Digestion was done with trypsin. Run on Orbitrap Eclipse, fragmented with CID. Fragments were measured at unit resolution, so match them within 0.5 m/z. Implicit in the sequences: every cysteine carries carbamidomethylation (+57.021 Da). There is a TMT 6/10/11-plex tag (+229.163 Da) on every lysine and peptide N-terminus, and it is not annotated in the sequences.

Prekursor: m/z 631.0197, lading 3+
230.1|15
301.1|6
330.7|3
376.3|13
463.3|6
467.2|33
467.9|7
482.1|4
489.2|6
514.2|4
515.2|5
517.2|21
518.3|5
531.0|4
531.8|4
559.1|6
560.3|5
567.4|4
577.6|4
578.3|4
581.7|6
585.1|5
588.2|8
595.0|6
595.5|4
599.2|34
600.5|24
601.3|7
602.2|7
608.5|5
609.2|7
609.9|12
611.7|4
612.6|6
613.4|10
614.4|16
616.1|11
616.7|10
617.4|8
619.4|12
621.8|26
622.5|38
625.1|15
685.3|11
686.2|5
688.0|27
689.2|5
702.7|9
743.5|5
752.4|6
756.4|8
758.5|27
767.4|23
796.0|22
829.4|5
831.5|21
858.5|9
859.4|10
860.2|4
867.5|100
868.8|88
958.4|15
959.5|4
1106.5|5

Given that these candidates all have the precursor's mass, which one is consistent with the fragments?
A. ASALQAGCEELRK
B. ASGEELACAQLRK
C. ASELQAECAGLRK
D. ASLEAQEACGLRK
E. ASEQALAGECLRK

ASELQAECAGLRK, labeled C. b and y ion matches: 6 for A, 6 for B, 13 for C, 11 for D and 11 for E.

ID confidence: 0.99
Peak labels: y1 376.3 | y4 702.7 | y6^2+ 467.2 | y7^2+ 531.8 | y8^2+ 567.4 | y10^2+ 688.0 | y11^2+ 752.4 | y12^2+ 796.0 | b1 301.1 | b3 517.2 | b6 829.4 | b7 958.4 | y5-NH3 756.4 | y9-H2O^2+ 622.5 | b5 or b12^2+ 758.5 | precursor-H2O^3+ 625.1 | b3 iso1 518.3 | b7 iso1 959.5